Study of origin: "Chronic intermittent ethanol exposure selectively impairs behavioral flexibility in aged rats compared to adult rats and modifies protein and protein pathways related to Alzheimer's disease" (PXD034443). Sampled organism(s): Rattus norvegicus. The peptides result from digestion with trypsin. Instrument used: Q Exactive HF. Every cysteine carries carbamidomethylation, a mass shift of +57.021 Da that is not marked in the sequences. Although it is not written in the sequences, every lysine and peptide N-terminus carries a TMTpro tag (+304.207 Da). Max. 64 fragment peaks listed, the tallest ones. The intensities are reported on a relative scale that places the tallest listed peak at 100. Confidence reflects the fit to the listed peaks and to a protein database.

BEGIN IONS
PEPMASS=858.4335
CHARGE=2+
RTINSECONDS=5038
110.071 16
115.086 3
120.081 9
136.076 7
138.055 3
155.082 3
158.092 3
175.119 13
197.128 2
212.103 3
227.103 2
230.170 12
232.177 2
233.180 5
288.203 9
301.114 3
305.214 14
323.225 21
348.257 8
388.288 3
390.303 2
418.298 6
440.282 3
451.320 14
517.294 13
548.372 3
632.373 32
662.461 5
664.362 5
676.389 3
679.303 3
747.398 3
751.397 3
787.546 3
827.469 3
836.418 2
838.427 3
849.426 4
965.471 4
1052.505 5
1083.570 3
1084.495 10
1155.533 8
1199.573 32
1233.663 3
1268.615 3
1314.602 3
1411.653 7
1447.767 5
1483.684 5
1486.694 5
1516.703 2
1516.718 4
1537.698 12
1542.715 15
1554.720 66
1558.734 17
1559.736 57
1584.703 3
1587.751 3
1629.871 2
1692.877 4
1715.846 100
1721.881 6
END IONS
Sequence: PDFSSMDALTATR
Match probability: 99%
Mods: only the fixed ones
Share of listed intensity explained: 26%
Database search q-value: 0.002
Taxon: Rattus norvegicus
Order taken from the database: T10-T12
Fragment ions:
mz,ion
175.119,y1 +R
632.373,y6
747.398,y7 +D
965.471,y9 +SM
1052.505,y10 +S
1199.573,y11 +F
1314.602,y12 +D
517.294,b2 +PD
664.362,b3 +F
751.397,b4 +S
838.427,b5 +S
1084.495,b7 +MD
1155.533,b8 +A
1268.615,b9 +L
158.092,y1-NH3
849.426,p-H2O^2
120.081,imm(F)
305.214,intact tag